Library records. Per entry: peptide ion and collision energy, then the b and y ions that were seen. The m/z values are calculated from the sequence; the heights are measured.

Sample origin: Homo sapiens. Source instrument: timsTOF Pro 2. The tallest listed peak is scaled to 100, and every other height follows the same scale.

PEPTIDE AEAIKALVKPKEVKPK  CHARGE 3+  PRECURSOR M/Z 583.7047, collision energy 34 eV
<pre>
[272.12, 100] b(3)
[471.33, 79] y(4)
[511.32, 35] b(10)^2
[584.34, 15] b(6)
[600.37, 14] y(5)
[618.91, 56] y(11)^2
[728.47, 32] y(6)
[775.01, 82] y(14)^2
[1364.90, 33] y(12)
</pre>

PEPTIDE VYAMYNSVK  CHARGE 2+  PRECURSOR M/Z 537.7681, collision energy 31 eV
<pre>
[263.14, 34] b(2)
[334.18, 81] b(3)
[447.26, 100] y(4)
[610.32, 76] y(5)
[741.36, 16] y(6)
[812.40, 82] y(7)
</pre>

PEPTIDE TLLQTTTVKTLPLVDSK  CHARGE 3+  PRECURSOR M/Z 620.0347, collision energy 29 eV
<pre>
[436.76, 69] y(8)^2
[456.28, 69] b(4)
[557.33, 69] b(5)
[561.32, 78] y(5)
[649.39, 79] b(12)^2
[759.42, 100] b(7)
[872.51, 31] y(8)
[986.59, 18] b(9)
</pre>

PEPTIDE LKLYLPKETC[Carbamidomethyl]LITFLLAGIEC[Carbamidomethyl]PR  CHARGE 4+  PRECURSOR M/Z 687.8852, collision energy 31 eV
<pre>
[272.17, 39] y(2)
[401.70, 48] y(7)^2
[458.24, 16] y(8)^2
[518.33, 45] b(4)
[561.24, 100] y(4)
[631.42, 42] b(5)
[674.33, 65] y(5)
[680.39, 21] b(11)^2
[731.35, 84] y(6)
[736.93, 56] b(12)^2
[787.45, 34] b(13)^2
[802.39, 42] y(7)
[860.99, 98] b(14)^2
[915.47, 55] y(8)
[917.53, 71] b(15)^2
[1573.90, 61] b(13)
</pre>

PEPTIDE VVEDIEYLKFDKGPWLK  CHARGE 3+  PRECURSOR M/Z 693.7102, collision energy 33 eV
<pre>
[199.14, 33] b(2)
[260.20, 34] y(2)
[443.21, 57] b(4)
[543.33, 57] y(4)
[556.30, 11] b(5)
[600.35, 100] y(5)
[616.36, 28] y(10)^2
[697.90, 11] y(11)^2
[728.45, 42] y(6)
[762.42, 26] y(12)^2
[817.43, 31] b(14)^2
[818.96, 55] y(13)^2
[843.47, 28] y(7)
[848.40, 30] b(7)
[876.47, 32] y(14)^2
[940.99, 80] y(15)^2
[961.49, 26] b(8)
[990.53, 84] y(16)^2
[990.54, 25] y(8)
[1118.64, 38] y(9)
[1231.72, 12] y(10)
[1394.78, 12] y(11)
</pre>

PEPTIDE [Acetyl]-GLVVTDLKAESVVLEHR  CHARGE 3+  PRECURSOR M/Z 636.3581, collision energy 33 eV
<pre>
[312.18, 64] y(2)
[420.24, 34] y(7)^2
[441.22, 38] y(3)
[554.30, 46] y(4)
[584.33, 72] y(10)^2
[640.87, 91] y(11)^2
[653.37, 64] y(5)
[698.38, 100] y(12)^2
[740.42, 65] b(7)
[748.91, 62] y(13)^2
[752.44, 28] y(6)
[798.45, 30] b(15)^2
[839.47, 36] y(7)
[847.98, 34] y(15)^2
[968.52, 57] y(8)
[1039.55, 30] y(9)
[1167.65, 31] y(10)
</pre>

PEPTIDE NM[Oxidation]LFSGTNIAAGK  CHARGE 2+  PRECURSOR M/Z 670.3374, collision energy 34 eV
<pre>
[262.09, 99] b(2)
[275.17, 71] y(3)
[346.21, 93] y(4)
[375.17, 58] b(3)
[459.29, 41] y(5)
[522.24, 100] b(4)
[573.34, 45] y(6)
[674.38, 60] y(7)
[731.40, 75] y(8)
[818.44, 49] y(9)
[965.51, 55] y(10)
[1078.59, 51] y(11)
</pre>

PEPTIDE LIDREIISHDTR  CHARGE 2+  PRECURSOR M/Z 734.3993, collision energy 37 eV
<pre>
[276.17, 100] y(2)
[391.19, 40] y(3)
[498.30, 25] b(4)
[528.25, 37] y(4)
[615.28, 22] y(5)
[627.35, 36] b(5)
[728.37, 9] y(6)
[841.45, 20] y(7)
[1192.63, 41] b(10)
[1293.68, 22] b(11)
</pre>

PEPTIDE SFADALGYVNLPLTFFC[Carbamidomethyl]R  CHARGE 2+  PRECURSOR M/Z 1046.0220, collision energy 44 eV
<pre>
[335.15, 66] y(2)
[421.17, 80] b(4)
[482.22, 34] y(3)
[492.21, 33] b(5)
[605.29, 20] b(6)
[629.29, 80] y(4)
[662.31, 73] b(7)
[825.38, 92] b(8)
[924.45, 16] b(9)
[940.47, 100] y(7)
[1038.49, 19] b(10)
[1053.56, 44] y(8)
[1151.57, 38] b(11)
[1167.60, 77] y(9)
[1266.67, 44] y(10)
[1429.73, 41] y(11)
[1486.75, 17] y(12)
[1599.84, 20] y(13)
</pre>

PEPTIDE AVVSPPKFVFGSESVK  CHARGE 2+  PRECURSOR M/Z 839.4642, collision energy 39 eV
<pre>
[270.18, 74] b(3)
[333.21, 19] y(3)
[357.21, 46] b(4)
[454.27, 21] b(5)
[549.29, 42] y(5)
[606.31, 23] y(6)
[753.38, 75] y(7)
[925.55, 19] b(9)
[999.51, 42] y(9)
[1224.66, 23] y(11)
[1321.72, 46] y(12)
[1345.72, 100] b(13)
[1408.75, 46] y(13)
[1507.82, 72] y(14)
</pre>

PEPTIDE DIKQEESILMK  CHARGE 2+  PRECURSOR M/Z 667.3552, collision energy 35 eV
<pre>
[229.12, 30] b(2)
[278.15, 16] y(2)
[357.21, 34] b(3)
[391.24, 25] y(3)
[504.32, 11] y(4)
[614.31, 25] b(5)
[743.36, 100] b(6)
[830.39, 52] b(7)
[943.47, 29] b(8)
[977.50, 54] y(8)
[1056.56, 53] b(9)
</pre>